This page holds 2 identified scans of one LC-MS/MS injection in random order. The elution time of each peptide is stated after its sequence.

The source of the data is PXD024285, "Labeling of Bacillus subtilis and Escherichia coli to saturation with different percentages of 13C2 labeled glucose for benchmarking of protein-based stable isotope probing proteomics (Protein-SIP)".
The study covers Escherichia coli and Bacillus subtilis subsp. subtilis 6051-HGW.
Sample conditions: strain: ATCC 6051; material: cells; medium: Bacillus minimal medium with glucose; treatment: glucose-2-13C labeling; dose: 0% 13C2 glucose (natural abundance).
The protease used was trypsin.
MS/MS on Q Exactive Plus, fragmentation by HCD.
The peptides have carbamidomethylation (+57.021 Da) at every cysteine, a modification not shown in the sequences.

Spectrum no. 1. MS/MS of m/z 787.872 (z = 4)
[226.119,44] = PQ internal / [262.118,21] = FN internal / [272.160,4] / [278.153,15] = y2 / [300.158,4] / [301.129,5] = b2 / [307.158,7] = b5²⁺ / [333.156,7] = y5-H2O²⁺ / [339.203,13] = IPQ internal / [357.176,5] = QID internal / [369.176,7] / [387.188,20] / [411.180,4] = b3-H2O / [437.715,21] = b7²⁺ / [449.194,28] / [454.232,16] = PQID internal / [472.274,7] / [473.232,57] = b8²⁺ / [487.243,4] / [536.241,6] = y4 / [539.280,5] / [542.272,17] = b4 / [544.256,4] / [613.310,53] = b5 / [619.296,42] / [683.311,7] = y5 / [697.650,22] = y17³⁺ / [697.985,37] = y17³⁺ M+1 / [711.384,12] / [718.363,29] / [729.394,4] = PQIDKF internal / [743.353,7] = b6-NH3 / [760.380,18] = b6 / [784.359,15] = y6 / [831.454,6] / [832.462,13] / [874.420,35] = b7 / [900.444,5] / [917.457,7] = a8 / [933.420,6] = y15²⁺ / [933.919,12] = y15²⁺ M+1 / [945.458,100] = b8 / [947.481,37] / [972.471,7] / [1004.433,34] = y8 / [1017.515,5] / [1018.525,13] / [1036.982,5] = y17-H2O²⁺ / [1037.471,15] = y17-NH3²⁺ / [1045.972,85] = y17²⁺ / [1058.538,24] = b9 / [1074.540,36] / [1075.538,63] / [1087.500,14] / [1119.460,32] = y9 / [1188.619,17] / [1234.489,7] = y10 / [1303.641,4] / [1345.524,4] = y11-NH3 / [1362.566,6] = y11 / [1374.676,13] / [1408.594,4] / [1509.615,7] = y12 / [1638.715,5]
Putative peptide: HYQIAFNAIPQIDKFQDN(deam)GYTFEEMK (confidence 99%)
Elution time: 95.7 minutes

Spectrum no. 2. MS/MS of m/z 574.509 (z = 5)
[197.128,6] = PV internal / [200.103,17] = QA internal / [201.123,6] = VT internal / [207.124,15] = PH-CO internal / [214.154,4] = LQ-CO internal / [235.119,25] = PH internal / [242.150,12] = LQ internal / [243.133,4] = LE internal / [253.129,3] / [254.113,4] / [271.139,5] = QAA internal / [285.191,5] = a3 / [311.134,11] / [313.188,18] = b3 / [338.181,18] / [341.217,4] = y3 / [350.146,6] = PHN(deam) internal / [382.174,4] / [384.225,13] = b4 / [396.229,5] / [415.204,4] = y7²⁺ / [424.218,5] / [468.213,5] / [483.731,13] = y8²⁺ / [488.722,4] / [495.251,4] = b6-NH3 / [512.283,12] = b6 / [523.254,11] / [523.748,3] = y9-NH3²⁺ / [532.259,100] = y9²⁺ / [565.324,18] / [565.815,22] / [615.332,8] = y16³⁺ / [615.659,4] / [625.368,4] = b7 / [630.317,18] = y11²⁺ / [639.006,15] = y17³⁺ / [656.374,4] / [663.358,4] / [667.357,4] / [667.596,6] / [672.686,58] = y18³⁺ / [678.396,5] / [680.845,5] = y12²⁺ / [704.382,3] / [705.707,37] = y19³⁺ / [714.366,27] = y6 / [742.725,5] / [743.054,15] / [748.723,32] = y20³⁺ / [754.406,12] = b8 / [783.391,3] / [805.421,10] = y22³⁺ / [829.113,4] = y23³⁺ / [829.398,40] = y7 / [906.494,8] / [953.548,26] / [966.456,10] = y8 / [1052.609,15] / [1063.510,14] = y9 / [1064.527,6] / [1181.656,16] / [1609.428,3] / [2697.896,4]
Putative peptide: ALQAAGLEVTAIRDVTPVPHN(deam)GCRPPK (confidence 98%)
Elution time: 72.3 minutes